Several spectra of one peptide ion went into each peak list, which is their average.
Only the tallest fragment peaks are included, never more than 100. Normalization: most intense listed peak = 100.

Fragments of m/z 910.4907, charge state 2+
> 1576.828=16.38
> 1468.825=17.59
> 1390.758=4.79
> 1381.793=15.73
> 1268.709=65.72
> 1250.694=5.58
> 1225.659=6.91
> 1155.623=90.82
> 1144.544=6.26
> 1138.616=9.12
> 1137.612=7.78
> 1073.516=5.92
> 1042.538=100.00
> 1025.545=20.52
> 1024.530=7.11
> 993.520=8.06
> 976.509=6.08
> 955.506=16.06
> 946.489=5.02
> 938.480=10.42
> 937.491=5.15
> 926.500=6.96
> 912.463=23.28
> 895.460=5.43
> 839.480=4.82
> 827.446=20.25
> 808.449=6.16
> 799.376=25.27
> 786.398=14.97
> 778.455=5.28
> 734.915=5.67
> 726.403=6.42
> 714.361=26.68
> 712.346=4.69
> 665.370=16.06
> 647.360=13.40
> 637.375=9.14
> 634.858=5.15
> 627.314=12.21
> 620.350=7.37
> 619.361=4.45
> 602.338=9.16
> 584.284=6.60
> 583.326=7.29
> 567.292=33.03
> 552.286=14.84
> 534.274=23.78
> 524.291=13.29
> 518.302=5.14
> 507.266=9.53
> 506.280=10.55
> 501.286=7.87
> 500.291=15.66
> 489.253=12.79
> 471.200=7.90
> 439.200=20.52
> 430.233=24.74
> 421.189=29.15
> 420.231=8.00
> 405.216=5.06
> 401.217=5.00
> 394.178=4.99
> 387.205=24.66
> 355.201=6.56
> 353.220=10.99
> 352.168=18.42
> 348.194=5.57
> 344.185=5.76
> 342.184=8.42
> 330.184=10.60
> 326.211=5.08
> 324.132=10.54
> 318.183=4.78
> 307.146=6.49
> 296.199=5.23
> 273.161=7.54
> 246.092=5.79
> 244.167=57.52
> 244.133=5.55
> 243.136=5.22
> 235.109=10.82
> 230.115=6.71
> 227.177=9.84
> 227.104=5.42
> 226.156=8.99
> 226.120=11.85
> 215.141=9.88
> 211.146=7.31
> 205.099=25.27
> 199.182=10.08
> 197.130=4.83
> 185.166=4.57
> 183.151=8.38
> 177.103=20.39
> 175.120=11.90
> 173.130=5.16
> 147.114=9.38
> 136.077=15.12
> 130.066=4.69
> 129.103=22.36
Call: GFFSLLLSQLFHGEPK
Match confidence: 0.99
PTMs: none; Theoretical neutral mass: 1818.9669 Da; Matched intensity: 66%; Source protein: Magnesium and cobalt efflux protein CorC (corC, P0AE78); Position in protein: 17-32; Protein's organism: Escherichia coli; Residues the ladder does not order: G1-F2, G13-E14
Annotation: 129.103 = y1-H2O | 147.114 = y1 | 177.103 = a2 | 199.182 = LL-CO internal | 205.099 = b2 | 226.156 = y2-H2O | 227.104 = EP internal | 227.177 = LL internal | 235.109 = FS internal | 244.167 = y2 | 324.132 = HGE internal | 330.184 = FSL-H2O internal | 348.194 = FSL internal | 352.168 = b3 | 355.201 = y3-H2O | 421.189 = b4-H2O | 430.233 = y4 | 439.200 = b4 | 471.200 = FHGE internal | 524.291 = a5 | 534.274 = b5-H2O | 552.286 = b5 | 567.292 = y5 | 634.858 = y11 2+ | 637.375 = a6 | 647.360 = b6-H2O | 665.370 = b6 | 714.361 = y6 | 726.403 = y13-NH3 2+ | 734.915 = y13 2+ | 778.455 = b7 | 808.449 = y14 2+ | 827.446 = y7 | 937.491 = y8-H2O | 938.480 = y8-NH3 | 955.506 = y8 | 1024.530 = y9-H2O | 1042.538 = y9 | 1137.612 = y10-H2O | 1138.616 = y10-H2O iso1 | 1155.623 = y10 | 1250.694 = y11-H2O | 1268.709 = y11 | 1381.793 = y12 | 1390.758 = b12 | 1468.825 = y13 | 1576.828 = b14

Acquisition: The origin of the sample is Escherichia coli. Fragmentation | HCD.